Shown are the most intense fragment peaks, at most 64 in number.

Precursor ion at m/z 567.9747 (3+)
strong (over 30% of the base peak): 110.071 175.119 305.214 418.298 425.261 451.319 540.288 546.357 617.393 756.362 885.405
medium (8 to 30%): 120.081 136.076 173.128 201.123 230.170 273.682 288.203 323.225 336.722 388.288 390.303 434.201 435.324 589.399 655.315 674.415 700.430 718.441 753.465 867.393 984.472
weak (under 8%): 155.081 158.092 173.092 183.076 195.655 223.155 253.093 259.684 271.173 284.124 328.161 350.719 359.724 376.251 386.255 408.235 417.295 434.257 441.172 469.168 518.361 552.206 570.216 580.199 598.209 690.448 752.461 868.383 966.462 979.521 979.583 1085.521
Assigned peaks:
110.071  imm(H)
155.081  internal-AT-H2O
158.092  y1-NH3+
173.092  internal-AT
173.128  internal-TV-CO
175.119  y1+
201.123  internal-TV
253.093  internal-DH
271.173  y2-NH3+
288.203  y2+
305.214  cleaved tag
328.161  y5++
390.303  a1+
408.235  y3-NH3+
418.298  b1+
425.261  y3+
434.201  y7-H2O++
469.168  internal-TDDH
518.361  a2+
540.288  y4+
546.357  b2+
589.399  a3+
617.393  b3+
655.315  y5+
690.448  a4+
700.430  b4-H2O+
718.441  b4+
756.362  y6+
867.393  y7-H2O+
868.383  y7-NH3+
885.405  y7+
966.462  y8-H2O+
984.472  y8+
1085.521  y9+
Plausible peptides:
1. (+304.21)-LQATVETDDHIR	near certain
Modified residues: a TMTpro tag on the N-terminus; Molecular formula: C66[13C]7H121N19[15N]2O25; Theoretical neutral mass: 1700.9018 Da; Bond coverage: 11 of 11; Protein's organism: Mus musculus; Measured neutral mass: 1700.902 Da

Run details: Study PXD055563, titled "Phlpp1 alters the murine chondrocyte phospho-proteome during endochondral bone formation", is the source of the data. The sample under study is from Mus musculus. Conditions of this sample: material: chondrocytes; extract: total protein (unenriched); fraction: 07. Digestion enzyme: trypsin. What were the spectra measured on? Orbitrap Fusion Lumos.